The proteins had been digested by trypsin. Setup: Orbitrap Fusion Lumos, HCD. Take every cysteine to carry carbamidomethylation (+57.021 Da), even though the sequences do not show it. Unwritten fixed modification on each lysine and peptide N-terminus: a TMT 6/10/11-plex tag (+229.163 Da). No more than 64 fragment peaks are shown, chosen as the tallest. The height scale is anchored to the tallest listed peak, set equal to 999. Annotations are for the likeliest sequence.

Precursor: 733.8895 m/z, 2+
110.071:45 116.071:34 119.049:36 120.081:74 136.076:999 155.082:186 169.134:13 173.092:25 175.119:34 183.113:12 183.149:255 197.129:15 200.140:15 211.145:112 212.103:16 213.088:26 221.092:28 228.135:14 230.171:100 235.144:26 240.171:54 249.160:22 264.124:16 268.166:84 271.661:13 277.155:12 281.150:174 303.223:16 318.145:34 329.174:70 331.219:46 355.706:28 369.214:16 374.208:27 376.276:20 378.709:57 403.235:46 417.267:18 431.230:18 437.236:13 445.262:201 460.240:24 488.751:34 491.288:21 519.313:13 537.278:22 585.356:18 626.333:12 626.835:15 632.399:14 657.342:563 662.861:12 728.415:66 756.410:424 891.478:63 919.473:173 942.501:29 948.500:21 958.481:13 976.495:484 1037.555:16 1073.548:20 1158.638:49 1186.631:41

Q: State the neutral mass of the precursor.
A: The value is 1465.764 Da, the product of (m/z − 1.00728) and 2.

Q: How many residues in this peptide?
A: Length: 11 residues.

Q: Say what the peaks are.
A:
  281.150 y2
  491.288 y4
  331.219 b1
  445.262 b2
  657.342 b4
  756.410 b5
  919.473 b6
  976.495 b7
  1073.548 b8
  1186.631 b9
  958.481 b7-H2O
  303.223 a1
  417.267 a2
  728.415 a5
  891.478 a6
  948.500 a7
  1158.638 a9
  155.082 int(GP)
  183.149 int(PL-CO)
  211.145 int(PL)
  212.103 int(NP)
  213.088 int(PD)
  221.092 int(YG)
  249.160 int(LY-CO)
  268.166 int(GPL)
  277.155 int(LY)
  318.145 int(YGP)
  374.208 int(PLY)
  431.230 int(YGPL)
  136.076 imm. Y
  230.171 intact tag

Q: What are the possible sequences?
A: TNPDVYGPLYV
ID confidence: 0.99

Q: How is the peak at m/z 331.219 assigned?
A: Ion b1 is the peak at m/z 331.219: the first residue (T), charge 1+.